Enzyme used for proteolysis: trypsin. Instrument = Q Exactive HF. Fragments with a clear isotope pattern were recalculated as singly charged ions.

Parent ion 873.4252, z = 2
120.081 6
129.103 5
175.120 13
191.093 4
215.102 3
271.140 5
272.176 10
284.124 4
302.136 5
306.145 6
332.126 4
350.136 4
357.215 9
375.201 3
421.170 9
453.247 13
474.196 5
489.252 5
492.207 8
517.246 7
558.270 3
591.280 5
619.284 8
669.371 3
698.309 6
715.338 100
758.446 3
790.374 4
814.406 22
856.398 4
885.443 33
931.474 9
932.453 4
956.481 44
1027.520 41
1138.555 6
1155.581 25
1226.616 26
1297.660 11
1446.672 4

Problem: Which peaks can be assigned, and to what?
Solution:
715.338,y7
956.481,y10
1027.520,y11
885.443,y9
1226.616,y13
1155.581,y12
814.406,y8
175.120,y1
1297.660,y14
421.170,int DSFA
1138.555,y12-NH3
120.081,imm. F
306.145,int SFA
698.309,y7-NH3
591.280,b6
302.136,b3
271.140,int AAQ
332.126,int DSF-H2O
350.136,int DSF
932.453,b10
790.374,b8
284.124,b3-H2O
375.201,y3
215.102,b2

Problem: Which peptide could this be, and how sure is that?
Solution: VDSFAAQAAAVPGGEAER (confident, 99%)